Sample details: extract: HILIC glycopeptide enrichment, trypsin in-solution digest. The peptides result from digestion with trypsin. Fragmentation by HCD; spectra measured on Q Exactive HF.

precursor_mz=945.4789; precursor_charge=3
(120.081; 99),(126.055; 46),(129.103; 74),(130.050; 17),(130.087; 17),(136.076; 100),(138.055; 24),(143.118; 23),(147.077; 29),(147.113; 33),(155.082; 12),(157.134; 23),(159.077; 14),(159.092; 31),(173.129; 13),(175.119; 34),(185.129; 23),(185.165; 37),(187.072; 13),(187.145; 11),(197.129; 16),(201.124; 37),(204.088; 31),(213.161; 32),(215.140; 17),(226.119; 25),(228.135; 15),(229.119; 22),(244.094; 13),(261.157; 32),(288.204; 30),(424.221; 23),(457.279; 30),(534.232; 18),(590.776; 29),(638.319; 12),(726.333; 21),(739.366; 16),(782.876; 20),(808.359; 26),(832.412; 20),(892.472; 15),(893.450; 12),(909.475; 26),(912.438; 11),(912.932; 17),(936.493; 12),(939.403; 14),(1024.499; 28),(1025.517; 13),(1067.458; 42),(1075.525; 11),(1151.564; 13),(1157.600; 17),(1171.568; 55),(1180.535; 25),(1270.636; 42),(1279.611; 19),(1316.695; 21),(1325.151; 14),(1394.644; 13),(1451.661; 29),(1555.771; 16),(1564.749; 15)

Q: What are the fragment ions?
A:
immonium Y: 136.076
immonium F: 120.081
y1-H2O: 129.103
y10: 1171.568
b10: 1067.458
y11: 1270.636
int LV-CO: 185.165
y1: 147.113
int LV: 213.161
y2: 261.157
b14: 1451.661
b11 2+: 590.776
y9: 1024.499
b8: 808.359
y8: 909.475
y3: 424.221
b14 2+: 726.333
b15 2+: 782.876
b16 2+: 832.412
b12: 1279.611
b10 2+: 534.232
int LT: 215.140
y1-NH3: 130.087
int LT-H2O: 197.129
y14: 1555.771
y6: 739.366
b15: 1564.749
int GE-CO: 159.077
b9: 939.403
b13: 1394.644
int GE: 187.072
y5: 638.319
int LT-CO: 187.145

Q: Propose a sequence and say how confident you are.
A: RGETSYGGMQLVDGIVFDGLTDVYNK
Probability correct: 99%
Not ruled out: none

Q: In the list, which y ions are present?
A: y1, y2, y3, y5, y6, y8, y9, y10, y11 and y14.

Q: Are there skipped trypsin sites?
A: 1, C-terminal to R1.

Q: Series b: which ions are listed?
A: b8, b9, b10, b11, b12, b13, b14, b15 and b16.